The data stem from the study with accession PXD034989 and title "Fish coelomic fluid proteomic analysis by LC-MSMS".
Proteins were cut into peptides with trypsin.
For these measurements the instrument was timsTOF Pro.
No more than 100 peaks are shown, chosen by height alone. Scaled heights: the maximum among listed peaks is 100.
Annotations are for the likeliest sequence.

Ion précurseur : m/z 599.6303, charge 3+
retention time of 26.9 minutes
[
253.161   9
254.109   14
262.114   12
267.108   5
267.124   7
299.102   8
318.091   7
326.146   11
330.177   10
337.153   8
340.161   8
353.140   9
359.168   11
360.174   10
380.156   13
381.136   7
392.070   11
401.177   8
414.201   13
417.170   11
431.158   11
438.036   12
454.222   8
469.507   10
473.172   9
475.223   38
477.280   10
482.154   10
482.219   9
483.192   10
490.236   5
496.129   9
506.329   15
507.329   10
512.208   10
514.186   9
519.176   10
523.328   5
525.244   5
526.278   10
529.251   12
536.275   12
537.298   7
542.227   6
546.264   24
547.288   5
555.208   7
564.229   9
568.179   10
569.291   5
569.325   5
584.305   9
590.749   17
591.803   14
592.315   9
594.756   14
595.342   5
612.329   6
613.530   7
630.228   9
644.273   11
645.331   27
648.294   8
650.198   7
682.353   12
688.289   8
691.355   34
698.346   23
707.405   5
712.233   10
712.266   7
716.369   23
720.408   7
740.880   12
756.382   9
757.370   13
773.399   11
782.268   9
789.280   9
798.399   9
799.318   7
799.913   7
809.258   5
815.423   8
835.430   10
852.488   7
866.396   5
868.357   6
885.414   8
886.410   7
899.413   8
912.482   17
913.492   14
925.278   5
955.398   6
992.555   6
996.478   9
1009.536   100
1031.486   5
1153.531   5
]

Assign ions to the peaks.
y4+ 475.223
y5+ 546.264
y6+ 645.331
y7+ 716.369
y8+ 815.423
y9+ 912.482
y10+ 1009.536
y11++ 569.325
y13++ 691.355
y14++ 740.880
y15++ 798.399
y3-NH3+ 401.177
y7-H2O+ 698.346
y13-H2O++ 682.353
b3-H2O+ 299.102
b8-NH3+ 868.357
y9+ iso1 913.492

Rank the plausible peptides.
* NSDVEDKPPVAVAGQDR, confident

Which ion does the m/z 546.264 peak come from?
The ion at m/z 546.264 is y5+, corresponding to the last 5 residues (AGQDR), charge 1+.